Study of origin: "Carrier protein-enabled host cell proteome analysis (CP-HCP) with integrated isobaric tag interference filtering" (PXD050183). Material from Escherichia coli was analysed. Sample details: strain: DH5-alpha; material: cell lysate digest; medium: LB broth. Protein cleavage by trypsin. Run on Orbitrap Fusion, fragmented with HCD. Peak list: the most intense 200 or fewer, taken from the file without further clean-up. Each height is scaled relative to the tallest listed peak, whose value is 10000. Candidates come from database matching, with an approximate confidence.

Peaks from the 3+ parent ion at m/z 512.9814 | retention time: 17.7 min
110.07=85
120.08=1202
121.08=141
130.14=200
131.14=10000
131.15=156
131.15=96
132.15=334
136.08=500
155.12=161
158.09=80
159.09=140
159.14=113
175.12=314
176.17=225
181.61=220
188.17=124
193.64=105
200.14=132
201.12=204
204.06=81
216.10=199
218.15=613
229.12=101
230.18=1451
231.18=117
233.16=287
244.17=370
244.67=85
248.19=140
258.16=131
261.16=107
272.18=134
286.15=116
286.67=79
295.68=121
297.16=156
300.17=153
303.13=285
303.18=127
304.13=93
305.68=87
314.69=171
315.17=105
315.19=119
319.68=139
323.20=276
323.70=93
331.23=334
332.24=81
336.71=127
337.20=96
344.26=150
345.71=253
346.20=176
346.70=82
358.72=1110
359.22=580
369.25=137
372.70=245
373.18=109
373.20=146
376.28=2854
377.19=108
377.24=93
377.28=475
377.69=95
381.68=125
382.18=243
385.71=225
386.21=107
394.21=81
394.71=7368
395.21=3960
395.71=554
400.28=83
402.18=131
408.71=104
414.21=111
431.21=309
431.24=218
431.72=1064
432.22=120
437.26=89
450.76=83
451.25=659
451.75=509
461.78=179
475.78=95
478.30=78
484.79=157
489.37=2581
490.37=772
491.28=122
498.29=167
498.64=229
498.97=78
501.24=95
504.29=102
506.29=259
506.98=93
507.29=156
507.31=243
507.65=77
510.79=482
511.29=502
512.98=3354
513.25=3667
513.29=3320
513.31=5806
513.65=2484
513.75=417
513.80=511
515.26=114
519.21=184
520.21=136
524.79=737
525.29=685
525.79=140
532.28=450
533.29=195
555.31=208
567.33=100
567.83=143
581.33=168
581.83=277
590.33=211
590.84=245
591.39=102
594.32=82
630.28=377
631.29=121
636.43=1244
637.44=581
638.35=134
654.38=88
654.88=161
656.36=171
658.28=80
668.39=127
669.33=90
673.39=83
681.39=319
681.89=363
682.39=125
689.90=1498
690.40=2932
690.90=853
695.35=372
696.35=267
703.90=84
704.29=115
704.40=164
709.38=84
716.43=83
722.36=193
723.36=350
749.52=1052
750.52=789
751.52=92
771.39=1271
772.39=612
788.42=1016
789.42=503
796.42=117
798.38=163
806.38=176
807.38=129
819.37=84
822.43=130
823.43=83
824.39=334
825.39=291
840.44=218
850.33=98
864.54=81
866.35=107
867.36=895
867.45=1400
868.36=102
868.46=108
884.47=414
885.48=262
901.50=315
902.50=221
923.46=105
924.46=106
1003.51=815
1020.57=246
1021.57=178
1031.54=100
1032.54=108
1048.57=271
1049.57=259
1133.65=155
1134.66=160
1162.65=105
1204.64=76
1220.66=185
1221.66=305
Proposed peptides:
1. [+229.1629]-REGTDLFLK[+229.1629] (99%)
Modifications: a TMT 6/10/11-plex tag on the N-terminus and a TMT 6/10/11-plex tag on K9
Monoisotopic mass: 1535.9077 Da
Backbone bonds with an ion: 8 of 8
Protein's organism: Escherichia coli
Measured neutral mass: 1535.922 Da
Stretches of unproven order: none
Annotated peaks: F immonium (120.08) | F immonium isotope (121.08) | tag reporter (130.14) | tag reporter (131.14) | tag reporter (131.15) | tag reporter isotope (132.15) | b1^2 (193.64) | internal DL-28 (201.12) | internal DL (229.12) | internal LF-28 (233.16) | b2^2 (258.16) | internal LF (261.16) | b3^2 (286.67) | b4^2 (337.20) | y1 (376.28) | y1 isotope (377.28) | b5-18^2 (385.71) | b5-18^2 isotope (386.21) | b5^2 (394.71) | b5^2 isotope (395.21) | b5^2 2nd isotope (395.71) | b6^2 (451.25) | b6^2 isotope (451.75) | y2 (489.37) | y2 isotope (490.37) | b2-17 (498.29) | precursor-18^3 (506.98) | precursor^3 (512.98) | precursor^3 isotope (513.31) | precursor^3 2nd isotope (513.65) | b7^2 (524.79) | b7^2 isotope (525.29) | b7^2 2nd isotope (525.79) | b3-17 (555.31) | y8-18^2 (567.33) | b8^2 (581.33) | y3 (636.43) | y3 isotope (637.44) | b4-17 (656.36) | b4 (673.39) | y4 (749.52) | y4 isotope (750.52) | y4 2nd isotope (751.52) | b5-17 (771.39) | b5-17 isotope (772.39) | b5 (788.42) | b5 isotope (789.42) | y5 (864.54) | b6-17 (884.47) | b6-17 isotope (885.48) | b6 (901.50) | b6 isotope (902.50) | a7 (1020.57) | a7 isotope (1021.57) | b7-17 (1031.54) | b7-17 isotope (1032.54) | b7 (1048.57) | b7 isotope (1049.57) | y8-18 (1133.65) | y8-18 isotope (1134.66)